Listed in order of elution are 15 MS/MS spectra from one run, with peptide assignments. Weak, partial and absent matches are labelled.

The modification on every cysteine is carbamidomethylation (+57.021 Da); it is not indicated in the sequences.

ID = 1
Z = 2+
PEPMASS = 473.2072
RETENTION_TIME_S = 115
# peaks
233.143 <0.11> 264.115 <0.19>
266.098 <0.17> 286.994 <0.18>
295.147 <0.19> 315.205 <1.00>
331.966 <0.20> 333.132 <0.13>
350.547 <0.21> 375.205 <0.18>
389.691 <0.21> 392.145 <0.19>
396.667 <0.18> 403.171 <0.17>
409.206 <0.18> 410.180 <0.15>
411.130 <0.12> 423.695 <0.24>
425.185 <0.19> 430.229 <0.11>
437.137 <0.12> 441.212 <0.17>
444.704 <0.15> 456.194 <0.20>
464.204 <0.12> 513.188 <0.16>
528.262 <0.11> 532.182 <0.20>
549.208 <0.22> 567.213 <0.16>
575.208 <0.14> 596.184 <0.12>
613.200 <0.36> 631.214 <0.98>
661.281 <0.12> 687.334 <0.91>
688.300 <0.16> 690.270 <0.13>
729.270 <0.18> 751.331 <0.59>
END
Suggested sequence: GHSM(+15.99)SDPAK
Probability: 98%
What each peak is:
| m/z | ion |
|---|---|
| 315.205 | y3 |
| 430.229 | y4 |
| 437.137 | internal SM(+15.99)SD |
| 441.212 | precursor-64^2 |
| 444.704 | y8^2 |
| 464.204 | precursor-18^2 |
| 613.200 | b6-18 |
| 631.214 | b6 |
| 687.334 | y7-64 |
| 751.331 | y7 |

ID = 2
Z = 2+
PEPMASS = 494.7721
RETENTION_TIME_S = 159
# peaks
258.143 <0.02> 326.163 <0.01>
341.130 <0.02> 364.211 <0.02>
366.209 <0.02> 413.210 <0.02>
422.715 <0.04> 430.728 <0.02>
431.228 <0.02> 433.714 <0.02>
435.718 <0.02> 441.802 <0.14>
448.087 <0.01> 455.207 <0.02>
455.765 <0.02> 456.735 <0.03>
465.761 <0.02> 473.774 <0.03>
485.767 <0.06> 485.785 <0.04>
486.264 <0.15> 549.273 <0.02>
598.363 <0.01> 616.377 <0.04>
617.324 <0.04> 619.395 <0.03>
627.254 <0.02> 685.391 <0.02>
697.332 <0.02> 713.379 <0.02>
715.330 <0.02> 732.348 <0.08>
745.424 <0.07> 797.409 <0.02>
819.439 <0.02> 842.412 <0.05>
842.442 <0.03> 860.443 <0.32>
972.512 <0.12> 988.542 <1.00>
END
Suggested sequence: KDELRAEK
Probability: 99%
What each peak is:
| m/z | ion |
|---|---|
| 258.143 | y2-18 |
| 364.211 | y6-18^2 |
| 413.210 | b7-17^2 |
| 430.728 | y7^2 |
| 431.228 | y7^2 M+1 |
| 485.767 | precursor-18^2 |
| 486.264 | b4 |
| 598.363 | y5-18 |
| 616.377 | y5 |
| 745.424 | y6 |
| 842.442 | b7 |
| 860.443 | y7 |
| 988.542 | precursor |

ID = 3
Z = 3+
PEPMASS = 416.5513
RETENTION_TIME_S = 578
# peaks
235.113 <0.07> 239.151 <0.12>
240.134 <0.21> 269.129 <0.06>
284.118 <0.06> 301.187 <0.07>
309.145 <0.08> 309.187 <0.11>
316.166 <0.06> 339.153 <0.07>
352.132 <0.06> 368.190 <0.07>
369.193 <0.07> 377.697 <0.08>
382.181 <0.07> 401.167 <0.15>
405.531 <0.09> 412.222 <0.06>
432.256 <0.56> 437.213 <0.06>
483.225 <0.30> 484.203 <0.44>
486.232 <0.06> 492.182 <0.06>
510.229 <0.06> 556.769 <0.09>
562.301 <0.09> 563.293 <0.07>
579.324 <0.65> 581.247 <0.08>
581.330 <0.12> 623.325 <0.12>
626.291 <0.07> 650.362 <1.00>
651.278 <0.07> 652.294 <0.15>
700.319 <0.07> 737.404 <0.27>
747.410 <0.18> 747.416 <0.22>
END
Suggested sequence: QKEDPAFKER
Probability: 90%
What each peak is:
| m/z | ion |
|---|---|
| 239.151 | b2-18 |
| 240.134 | b2-17 |
| 316.166 | internal PAF |
| 368.190 | b3-18 |
| 432.256 | y3 |
| 483.225 | b4-18 |
| 484.203 | b4-17 |
| 562.301 | y4-17 |
| 579.324 | y4 |
| 581.247 | b5-17 |
| 650.362 | y5 |
| 652.294 | b6-17 |
| 747.416 | y6 |

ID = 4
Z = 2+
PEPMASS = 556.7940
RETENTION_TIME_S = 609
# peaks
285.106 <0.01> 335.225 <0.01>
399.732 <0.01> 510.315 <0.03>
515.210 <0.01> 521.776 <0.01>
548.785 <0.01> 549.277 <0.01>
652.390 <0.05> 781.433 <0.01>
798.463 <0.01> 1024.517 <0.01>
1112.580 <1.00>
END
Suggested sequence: AGGEEAAVRPR
Probability: 60%
Other possibilities: none of these, 40%
What each peak is:
| m/z | ion |
|---|---|
| 399.732 | y7^2 |
| 510.315 | y4-17 |
| 515.210 | b6 |
| 652.390 | y6-17 |
| 781.433 | y7-17 |
| 798.463 | y7 |
| 1024.517 | y10-17 |
| 1112.580 | precursor |

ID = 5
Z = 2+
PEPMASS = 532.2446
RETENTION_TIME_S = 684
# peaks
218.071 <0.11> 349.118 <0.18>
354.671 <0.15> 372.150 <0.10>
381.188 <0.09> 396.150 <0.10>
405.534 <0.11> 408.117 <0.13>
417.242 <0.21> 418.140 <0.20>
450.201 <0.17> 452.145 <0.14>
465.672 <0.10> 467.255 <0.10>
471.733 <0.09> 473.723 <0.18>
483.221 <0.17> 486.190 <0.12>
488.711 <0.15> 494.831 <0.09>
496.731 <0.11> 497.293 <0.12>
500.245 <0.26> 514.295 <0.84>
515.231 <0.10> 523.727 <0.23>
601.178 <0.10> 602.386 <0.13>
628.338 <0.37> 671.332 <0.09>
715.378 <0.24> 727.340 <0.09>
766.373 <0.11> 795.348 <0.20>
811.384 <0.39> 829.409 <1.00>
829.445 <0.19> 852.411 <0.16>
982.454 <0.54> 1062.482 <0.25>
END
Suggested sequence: SM(+15.99)NSNPELR
Probability: 99%
What each peak is:
| m/z | ion |
|---|---|
| 349.118 | b3 |
| 372.150 | b4-64 |
| 417.242 | y3 |
| 418.140 | b4-18 |
| 486.190 | b5-64 |
| 500.245 | precursor-64^2 |
| 514.295 | y4 |
| 523.727 | precursor-17^2 |
| 628.338 | y5 |
| 715.378 | y6 |
| 829.409 | y7 |

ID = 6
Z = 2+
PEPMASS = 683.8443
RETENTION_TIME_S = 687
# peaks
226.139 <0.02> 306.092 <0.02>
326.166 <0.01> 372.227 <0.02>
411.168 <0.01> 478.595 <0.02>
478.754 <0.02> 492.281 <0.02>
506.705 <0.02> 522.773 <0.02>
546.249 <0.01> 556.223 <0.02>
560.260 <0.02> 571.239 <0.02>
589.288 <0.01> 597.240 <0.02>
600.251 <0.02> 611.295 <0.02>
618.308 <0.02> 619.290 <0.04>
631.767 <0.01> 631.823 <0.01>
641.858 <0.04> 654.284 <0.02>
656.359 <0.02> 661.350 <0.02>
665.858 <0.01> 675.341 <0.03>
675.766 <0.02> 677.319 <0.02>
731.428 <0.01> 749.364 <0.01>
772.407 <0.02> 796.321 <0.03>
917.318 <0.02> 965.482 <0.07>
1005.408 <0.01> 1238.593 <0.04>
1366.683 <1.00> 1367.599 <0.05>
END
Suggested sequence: KWSHGADNVGAPK
Probability: 90%
What each peak is:
| m/z | ion |
|---|---|
| 372.227 | y4 |
| 611.295 | y12-17^2 |
| 675.341 | precursor-17^2 |
| 965.482 | y10 |
| 1238.593 | y12 |
| 1366.683 | precursor |

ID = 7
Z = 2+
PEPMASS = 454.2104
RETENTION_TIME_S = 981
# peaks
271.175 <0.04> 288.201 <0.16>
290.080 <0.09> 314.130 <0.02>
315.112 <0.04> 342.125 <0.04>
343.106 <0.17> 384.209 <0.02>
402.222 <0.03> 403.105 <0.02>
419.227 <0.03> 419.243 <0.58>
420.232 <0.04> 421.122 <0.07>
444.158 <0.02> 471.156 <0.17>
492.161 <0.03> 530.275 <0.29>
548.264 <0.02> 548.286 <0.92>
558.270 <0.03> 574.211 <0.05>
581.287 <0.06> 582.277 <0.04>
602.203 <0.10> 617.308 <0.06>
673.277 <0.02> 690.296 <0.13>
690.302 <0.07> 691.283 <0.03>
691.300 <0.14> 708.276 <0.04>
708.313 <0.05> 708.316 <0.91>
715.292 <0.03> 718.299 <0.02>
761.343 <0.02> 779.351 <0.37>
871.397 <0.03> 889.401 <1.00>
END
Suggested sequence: QACEMLR
Probability: 99%
What each peak is:
| m/z | ion |
|---|---|
| 271.175 | y2-17 |
| 288.201 | y2 |
| 290.080 | internal CE |
| 342.125 | b3-18 |
| 343.106 | b3-17 |
| 419.243 | y3 |
| 421.122 | internal CEM |
| 492.161 | internal ACEM |
| 530.275 | y4-18 |
| 548.286 | y4 |
| 602.203 | b5-18 |
| 690.302 | y5-18 |
| 691.283 | y5-17 |
| 708.316 | y5 |
| 715.292 | b6-18 |
| 761.343 | y6-18 |
| 779.351 | y6 |

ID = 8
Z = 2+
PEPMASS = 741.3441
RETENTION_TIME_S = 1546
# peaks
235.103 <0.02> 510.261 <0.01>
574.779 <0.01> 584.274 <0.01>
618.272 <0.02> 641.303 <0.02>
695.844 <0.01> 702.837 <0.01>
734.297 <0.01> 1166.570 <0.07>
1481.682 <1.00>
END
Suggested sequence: AEDFEAALGSCRR
Probability: 90%
What each peak is:
| m/z | ion |
|---|---|
| 510.261 | y9^2 |
| 574.779 | y10-18^2 |
| 618.272 | y5-17 |
| 641.303 | y11^2 |
| 734.297 | b7 |
| 1166.570 | y10 |
| 1481.682 | precursor |

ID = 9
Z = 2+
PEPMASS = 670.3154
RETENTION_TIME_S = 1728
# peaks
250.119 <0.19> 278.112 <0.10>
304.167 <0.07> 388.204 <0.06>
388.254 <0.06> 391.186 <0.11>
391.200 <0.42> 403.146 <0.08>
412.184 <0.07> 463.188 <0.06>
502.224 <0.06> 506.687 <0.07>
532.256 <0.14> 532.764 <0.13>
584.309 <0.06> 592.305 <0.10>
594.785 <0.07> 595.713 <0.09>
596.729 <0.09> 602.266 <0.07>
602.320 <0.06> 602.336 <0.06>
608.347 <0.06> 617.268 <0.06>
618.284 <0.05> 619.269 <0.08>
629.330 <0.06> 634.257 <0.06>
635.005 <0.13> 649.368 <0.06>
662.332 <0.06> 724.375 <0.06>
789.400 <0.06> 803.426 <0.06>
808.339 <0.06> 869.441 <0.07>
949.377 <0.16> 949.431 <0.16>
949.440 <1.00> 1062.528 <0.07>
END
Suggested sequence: NYLPEMTTNTR
Probability: 90%
What each peak is:
| m/z | ion |
|---|---|
| 250.119 | a2 |
| 278.112 | b2 |
| 391.200 | b3 |
| 463.188 | internal EMTT |
| 592.305 | y5 |
| 949.440 | y8 |
| 1062.528 | y9 |

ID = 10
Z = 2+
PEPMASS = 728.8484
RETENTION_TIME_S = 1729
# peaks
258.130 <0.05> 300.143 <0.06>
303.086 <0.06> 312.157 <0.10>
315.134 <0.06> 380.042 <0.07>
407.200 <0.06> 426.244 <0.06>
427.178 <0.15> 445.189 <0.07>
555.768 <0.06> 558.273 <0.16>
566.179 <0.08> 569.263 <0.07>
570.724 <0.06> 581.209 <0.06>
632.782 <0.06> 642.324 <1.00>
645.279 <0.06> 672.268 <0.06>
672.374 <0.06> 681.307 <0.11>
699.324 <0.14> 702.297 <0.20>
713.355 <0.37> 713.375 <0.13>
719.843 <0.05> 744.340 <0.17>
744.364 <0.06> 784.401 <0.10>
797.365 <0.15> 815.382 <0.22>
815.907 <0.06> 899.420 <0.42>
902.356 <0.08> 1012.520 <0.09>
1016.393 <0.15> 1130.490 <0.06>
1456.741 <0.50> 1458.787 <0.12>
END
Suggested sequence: DLDTLDAAPPSDAR
Probability: 90%
What each peak is:
| m/z | ion |
|---|---|
| 427.178 | b4-18 |
| 445.189 | b4 |
| 558.273 | b5 |
| 642.324 | y6 |
| 713.355 | y7 |
| 719.843 | precursor-18^2 |
| 744.340 | b7 |
| 784.401 | y8 |
| 797.365 | b8-18 |
| 815.382 | b8 |
| 899.420 | y9 |
| 1012.520 | y10 |

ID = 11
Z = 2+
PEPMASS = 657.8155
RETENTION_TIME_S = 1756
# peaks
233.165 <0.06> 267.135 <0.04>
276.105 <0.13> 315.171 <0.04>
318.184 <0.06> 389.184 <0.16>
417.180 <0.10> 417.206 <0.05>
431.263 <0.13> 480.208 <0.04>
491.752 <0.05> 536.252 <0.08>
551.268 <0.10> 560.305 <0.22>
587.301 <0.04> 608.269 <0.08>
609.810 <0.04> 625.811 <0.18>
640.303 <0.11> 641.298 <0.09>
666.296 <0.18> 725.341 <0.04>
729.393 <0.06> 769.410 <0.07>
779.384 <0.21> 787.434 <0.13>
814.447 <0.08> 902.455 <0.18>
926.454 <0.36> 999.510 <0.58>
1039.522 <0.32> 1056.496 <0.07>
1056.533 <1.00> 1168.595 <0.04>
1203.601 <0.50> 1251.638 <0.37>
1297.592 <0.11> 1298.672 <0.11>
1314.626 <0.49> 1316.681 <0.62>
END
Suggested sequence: M(+15.99)QIFLDSTDTK
Probability: 99%
What each peak is:
| m/z | ion |
|---|---|
| 267.135 | y5-18^2 |
| 276.105 | b2 |
| 389.184 | b3 |
| 536.252 | b4 |
| 551.268 | y5 |
| 666.296 | y6 |
| 779.384 | y7 |
| 926.454 | y8 |
| 1039.522 | y9 |
| 1314.626 | precursor |

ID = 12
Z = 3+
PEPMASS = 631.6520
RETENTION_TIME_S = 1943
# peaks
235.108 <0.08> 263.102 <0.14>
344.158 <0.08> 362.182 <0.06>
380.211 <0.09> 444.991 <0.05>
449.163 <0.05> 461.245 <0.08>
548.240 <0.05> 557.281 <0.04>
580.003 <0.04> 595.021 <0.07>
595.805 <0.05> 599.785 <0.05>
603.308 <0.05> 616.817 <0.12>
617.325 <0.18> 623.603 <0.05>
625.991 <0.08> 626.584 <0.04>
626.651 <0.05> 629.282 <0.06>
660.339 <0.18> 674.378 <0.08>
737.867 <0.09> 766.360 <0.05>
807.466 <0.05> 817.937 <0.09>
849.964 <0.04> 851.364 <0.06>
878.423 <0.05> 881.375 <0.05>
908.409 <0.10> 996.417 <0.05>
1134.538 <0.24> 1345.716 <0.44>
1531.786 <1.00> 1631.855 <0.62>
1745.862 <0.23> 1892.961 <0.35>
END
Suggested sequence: FDVGEITRTDVAQSQAR
Probability: 99%
What each peak is:
| m/z | ion |
|---|---|
| 235.108 | a2 |
| 263.102 | b2 |
| 344.158 | b3-18 |
| 380.211 | y7^2 |
| 461.245 | y4 |
| 548.240 | b5 |
| 616.817 | y11^2 |
| 617.325 | y11^2 M+1 |
| 660.339 | y6 |
| 1134.538 | b10 |
| 1345.716 | y12 |
| 1531.786 | y14 |
| 1745.862 | y16 |

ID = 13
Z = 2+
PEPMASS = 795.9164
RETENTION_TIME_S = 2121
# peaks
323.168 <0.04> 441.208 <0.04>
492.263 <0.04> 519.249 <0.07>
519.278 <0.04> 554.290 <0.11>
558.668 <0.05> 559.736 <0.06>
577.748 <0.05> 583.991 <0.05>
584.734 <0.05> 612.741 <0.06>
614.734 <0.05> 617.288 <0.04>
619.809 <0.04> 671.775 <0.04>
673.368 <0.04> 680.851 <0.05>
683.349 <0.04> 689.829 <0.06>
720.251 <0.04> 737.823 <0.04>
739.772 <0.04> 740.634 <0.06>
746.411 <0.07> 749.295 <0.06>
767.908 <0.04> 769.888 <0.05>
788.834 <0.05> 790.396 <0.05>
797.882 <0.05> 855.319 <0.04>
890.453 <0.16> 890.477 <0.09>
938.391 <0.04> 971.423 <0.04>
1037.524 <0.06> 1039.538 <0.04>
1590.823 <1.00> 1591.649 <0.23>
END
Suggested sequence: GPQGTLFGSGSVGGTIR
Probability: 90%
What each peak is:
| m/z | ion |
|---|---|
| 441.208 | b5 |
| 519.278 | y11^2 |
| 554.290 | b6 |
| 683.349 | b7-18 |
| 746.411 | y8 |
| 890.477 | y10 |
| 1037.524 | y11 |
| 1590.823 | precursor |

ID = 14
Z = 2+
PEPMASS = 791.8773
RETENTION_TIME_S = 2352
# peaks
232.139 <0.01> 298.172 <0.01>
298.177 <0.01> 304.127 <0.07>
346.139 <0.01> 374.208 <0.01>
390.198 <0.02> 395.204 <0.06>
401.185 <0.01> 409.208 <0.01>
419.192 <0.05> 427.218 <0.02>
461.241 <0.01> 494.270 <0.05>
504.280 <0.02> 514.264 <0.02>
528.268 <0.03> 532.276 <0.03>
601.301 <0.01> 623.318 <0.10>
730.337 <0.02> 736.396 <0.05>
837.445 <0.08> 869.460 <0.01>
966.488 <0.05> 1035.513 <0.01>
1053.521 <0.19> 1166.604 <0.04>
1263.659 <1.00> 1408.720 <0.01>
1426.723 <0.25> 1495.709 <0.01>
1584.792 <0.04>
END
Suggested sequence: GLTVDTDAFDAAMQK
Probability: 60%
Other possibilities: none of these, 40%
What each peak is: nothing assigned

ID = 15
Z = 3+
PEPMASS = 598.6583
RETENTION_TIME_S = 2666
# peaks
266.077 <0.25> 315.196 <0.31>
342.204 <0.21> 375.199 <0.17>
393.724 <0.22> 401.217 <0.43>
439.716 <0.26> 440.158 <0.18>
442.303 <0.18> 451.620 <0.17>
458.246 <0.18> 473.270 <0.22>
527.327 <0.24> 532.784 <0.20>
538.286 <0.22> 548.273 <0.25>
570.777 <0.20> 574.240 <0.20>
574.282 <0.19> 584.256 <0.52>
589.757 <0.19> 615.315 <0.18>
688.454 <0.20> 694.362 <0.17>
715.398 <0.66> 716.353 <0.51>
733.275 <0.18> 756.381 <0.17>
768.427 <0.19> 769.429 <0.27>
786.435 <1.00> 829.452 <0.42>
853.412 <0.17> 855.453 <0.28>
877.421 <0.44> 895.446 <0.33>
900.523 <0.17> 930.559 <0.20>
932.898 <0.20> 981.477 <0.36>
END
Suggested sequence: IDEPEPLTIAELGTPAK
Probability: 90%
What each peak is:
| m/z | ion |
|---|---|
| 393.724 | y8^2 |
| 473.270 | y5 |
| 538.286 | internal PEPLT |
| 584.256 | b5 |
| 715.398 | y7 |
| 768.427 | y8-18 |
| 786.435 | y8 |
| 877.421 | b8-18 |
| 895.446 | b8 |

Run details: Sample source (organism): Caulobacter vibrioides NA1000. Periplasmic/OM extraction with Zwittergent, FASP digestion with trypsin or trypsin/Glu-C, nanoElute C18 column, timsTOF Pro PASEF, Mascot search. Peptides were produced with trypsin as the protease. Mass spectrometer: timsTOF Pro.